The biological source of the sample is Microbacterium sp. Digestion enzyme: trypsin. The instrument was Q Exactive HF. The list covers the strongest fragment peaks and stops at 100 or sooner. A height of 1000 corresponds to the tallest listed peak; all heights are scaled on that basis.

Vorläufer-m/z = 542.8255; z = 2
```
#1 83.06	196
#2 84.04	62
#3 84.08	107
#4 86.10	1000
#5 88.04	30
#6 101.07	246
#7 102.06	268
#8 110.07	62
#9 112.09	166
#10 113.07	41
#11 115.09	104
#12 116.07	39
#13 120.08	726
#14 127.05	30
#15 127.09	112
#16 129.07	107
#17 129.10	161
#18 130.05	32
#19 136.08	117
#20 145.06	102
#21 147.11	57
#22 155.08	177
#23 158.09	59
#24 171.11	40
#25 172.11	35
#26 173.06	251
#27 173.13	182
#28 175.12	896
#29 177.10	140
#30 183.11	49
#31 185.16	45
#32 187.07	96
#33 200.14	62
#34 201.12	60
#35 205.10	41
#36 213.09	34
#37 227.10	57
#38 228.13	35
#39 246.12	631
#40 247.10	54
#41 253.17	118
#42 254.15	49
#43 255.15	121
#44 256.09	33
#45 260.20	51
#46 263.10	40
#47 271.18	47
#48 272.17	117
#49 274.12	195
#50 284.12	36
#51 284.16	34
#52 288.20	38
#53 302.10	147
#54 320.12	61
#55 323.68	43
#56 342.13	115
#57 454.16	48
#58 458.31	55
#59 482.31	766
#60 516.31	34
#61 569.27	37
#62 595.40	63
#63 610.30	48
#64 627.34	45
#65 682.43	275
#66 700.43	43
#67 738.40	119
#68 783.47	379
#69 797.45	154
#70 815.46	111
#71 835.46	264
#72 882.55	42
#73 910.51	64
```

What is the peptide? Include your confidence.
1. LRDLEGLLR 95%

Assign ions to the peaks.
175.12 = y1+; 288.20 = y2+; 458.31 = y4+; 700.43 = y6+; 815.46 = y7+; 627.34 = b5+; 797.45 = b7+; 158.09 = y1-NH3+; 271.18 = y2-NH3+; 682.43 = y6-H2O+; 253.17 = b2-NH3+; 84.04 = imm. E-H2O; 86.10 = imm. L/I; 88.04 = imm. D; 102.06 = imm. E; 112.09 = imm. R-NH3

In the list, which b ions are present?
b5 and b7.

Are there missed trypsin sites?
1 found, after R2.